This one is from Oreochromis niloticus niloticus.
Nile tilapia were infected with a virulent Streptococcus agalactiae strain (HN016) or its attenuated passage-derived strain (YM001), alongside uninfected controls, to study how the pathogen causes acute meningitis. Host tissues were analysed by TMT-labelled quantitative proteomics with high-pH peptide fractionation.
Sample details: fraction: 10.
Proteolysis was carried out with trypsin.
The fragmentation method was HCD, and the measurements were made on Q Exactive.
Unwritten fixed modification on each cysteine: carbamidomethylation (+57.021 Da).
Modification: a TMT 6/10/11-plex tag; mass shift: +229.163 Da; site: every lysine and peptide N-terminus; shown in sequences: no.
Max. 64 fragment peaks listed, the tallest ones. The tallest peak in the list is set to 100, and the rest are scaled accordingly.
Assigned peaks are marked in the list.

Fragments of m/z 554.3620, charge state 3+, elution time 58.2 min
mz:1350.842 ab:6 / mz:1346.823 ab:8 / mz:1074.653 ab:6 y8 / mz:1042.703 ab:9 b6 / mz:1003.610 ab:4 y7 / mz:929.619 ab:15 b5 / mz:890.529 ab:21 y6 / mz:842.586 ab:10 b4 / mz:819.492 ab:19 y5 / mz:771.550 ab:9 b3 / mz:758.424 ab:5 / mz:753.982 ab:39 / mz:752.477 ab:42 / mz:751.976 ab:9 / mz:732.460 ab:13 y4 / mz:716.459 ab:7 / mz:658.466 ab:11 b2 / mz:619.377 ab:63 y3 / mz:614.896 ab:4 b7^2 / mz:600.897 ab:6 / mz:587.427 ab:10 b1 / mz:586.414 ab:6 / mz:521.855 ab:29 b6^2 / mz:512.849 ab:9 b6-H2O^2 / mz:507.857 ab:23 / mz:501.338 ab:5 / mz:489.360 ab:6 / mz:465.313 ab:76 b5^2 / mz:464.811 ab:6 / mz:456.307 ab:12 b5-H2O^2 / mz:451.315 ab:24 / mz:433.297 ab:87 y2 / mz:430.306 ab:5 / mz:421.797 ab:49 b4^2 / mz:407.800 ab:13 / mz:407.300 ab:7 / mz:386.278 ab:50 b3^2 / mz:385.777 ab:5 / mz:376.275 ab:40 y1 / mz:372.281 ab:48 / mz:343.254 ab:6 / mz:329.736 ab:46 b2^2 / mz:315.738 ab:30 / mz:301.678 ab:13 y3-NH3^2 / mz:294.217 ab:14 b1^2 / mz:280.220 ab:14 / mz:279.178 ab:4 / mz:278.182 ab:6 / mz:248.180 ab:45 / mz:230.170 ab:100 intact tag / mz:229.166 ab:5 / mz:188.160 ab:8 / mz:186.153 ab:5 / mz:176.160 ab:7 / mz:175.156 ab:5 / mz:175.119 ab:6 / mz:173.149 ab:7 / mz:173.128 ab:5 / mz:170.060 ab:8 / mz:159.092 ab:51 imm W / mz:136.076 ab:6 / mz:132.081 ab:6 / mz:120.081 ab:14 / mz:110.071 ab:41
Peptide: KAIASLWGK
Probability: 99%
Modifications: only the fixed ones
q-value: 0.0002
Taxon: Oreochromis niloticus
Precursor neutral mass: 1660.064 Da